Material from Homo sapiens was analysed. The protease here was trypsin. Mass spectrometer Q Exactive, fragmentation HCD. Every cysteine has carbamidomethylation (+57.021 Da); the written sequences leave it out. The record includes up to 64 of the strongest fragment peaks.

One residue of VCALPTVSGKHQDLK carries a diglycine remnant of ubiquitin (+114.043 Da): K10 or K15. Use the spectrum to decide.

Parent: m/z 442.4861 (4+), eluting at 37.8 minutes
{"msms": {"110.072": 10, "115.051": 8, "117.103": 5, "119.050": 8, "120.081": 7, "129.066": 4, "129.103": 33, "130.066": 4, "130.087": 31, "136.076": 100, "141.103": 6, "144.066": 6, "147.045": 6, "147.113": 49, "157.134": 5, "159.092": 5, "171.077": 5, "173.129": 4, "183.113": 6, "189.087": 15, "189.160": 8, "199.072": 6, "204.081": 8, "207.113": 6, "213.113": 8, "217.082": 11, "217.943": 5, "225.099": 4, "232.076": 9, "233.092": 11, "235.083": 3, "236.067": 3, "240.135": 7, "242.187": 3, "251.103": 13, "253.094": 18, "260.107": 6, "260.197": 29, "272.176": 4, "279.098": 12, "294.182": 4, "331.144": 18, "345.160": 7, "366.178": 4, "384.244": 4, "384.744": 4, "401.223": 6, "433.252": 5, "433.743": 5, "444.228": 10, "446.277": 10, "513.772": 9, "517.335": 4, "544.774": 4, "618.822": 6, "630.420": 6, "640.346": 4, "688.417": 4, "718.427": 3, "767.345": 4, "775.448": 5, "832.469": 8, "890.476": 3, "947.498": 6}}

The site of modification is K10; the peptide is VCALPTVSGK[GG]HQDLK. It is K10, and not K15, that fits y1 at 147.113, y2 at 260.197 and y5 at 640.346.

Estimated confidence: 99%
Peak assignments: imm H = 110.072, y1-H2O = 129.103, y1-NH3 = 130.087, y1 = 147.113, y2-H2O = 242.187, b2 = 260.107, y2 = 260.197, b3 = 331.144, int CAL = 345.160, b4 = 444.228, y8++ = 513.772, y5 = 640.346